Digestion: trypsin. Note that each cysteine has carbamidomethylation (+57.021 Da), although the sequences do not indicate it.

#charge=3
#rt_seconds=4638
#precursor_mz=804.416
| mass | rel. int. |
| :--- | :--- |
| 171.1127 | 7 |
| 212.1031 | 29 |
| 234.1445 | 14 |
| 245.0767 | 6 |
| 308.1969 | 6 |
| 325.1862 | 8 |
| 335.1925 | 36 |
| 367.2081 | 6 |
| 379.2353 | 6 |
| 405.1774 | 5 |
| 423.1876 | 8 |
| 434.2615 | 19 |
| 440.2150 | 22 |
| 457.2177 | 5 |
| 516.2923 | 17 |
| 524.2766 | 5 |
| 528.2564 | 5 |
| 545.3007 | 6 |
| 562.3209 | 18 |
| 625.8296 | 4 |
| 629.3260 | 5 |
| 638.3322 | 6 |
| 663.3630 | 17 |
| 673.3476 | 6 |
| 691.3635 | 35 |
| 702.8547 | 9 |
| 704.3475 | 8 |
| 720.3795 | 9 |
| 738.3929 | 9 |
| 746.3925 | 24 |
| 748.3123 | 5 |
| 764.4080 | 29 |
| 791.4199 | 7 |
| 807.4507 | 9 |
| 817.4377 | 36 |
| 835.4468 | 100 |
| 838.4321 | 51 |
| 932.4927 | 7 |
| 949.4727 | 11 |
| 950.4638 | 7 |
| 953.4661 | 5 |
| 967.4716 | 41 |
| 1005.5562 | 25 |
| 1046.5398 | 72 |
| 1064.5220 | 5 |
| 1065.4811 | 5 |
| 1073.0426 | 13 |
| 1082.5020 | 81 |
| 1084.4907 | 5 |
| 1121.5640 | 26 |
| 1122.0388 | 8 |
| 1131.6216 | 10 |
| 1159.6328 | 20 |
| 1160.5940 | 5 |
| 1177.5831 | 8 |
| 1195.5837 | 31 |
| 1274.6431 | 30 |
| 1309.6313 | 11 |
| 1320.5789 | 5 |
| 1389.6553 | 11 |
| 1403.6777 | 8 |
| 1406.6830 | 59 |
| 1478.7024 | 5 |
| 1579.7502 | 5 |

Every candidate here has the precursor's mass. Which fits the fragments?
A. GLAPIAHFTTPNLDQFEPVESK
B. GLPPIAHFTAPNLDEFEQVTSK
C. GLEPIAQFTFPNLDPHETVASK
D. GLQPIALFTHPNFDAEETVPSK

The answer is B. b and y ions matched to peaks: 4 for A, 13 for B, 3 for C and 3 for D.

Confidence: near certain, 99%
Interpreted peaks: 171.1127: b2, 212.1031: int PN, 234.1445: y2, 245.0767: int DE, 308.1969: int LPP, 325.1862: int PNL, 335.1925: y3, 379.2353: int PPIA, 405.1774: int FEQ, 434.2615: y4, 440.2150: int PNLD, 457.2177: int AHFT, 516.2923: int PPIAH, 562.3209: y5, 663.3630: int PPIAHF, 673.3476: y6-H2O, 691.3635: y6, 838.4321: y7, 949.4727: y8-H2O, 967.4716: y8, 1005.5562: b10, 1065.4811: y9-NH3, 1082.5020: y9, 1195.5837: y10, 1309.6313: y11, 1389.6553: y12-NH3, 1406.6830: y12